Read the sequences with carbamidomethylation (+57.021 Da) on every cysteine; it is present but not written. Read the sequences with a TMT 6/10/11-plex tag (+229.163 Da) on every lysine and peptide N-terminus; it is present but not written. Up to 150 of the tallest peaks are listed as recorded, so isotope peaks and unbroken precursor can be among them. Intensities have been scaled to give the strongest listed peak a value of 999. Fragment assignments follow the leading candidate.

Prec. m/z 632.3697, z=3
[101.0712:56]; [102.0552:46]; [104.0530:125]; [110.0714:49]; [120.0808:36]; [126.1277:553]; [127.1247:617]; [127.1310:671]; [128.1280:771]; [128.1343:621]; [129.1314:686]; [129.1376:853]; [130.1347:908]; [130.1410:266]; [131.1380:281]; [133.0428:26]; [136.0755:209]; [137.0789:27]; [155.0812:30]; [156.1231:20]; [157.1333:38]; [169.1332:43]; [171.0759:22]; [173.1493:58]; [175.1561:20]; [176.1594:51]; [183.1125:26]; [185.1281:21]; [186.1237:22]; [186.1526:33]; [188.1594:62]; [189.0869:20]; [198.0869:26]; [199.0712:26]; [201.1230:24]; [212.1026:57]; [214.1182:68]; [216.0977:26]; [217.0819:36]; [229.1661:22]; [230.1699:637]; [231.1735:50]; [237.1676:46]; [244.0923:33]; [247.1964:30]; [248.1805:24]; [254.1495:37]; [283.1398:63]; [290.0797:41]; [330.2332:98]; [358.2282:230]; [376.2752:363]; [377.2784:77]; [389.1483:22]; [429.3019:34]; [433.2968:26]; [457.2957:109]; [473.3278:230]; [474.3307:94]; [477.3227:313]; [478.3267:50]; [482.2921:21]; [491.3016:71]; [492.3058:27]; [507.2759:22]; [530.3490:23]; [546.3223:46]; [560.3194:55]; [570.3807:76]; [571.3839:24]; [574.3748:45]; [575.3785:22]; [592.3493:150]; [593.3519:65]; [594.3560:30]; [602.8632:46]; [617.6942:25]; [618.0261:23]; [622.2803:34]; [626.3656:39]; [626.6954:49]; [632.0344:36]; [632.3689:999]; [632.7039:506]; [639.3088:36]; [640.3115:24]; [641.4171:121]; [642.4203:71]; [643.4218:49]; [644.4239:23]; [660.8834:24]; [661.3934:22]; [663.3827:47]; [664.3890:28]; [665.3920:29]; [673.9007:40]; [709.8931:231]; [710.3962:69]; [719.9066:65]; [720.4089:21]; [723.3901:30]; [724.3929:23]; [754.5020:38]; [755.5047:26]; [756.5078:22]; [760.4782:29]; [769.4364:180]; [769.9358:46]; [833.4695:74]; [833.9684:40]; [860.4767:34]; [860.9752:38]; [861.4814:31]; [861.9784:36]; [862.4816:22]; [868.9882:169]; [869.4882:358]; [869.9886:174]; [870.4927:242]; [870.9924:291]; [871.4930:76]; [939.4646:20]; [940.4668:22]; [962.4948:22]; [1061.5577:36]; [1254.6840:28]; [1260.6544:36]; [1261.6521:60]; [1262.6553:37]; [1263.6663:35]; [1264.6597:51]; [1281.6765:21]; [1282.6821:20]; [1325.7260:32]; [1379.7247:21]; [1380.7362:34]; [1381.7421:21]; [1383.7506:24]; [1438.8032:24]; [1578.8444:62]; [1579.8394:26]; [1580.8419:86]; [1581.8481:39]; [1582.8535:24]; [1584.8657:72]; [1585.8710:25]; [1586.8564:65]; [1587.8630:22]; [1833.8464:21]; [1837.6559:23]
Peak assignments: no ion series assigned
Rank 1: no reliable match

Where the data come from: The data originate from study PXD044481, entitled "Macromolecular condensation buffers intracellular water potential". Sample origin: Mus musculus. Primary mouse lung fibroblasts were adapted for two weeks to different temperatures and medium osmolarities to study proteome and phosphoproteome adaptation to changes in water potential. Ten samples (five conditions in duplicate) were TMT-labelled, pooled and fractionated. Sample details: material: primary lung fibroblasts; tmt channels: control, hypoosmotic, hyperosmotic, low temperature, high temperature (duplicates) mixed in one run. Protease: trypsin. The fragmentation method was HCD, and the measurements were made on Q Exactive.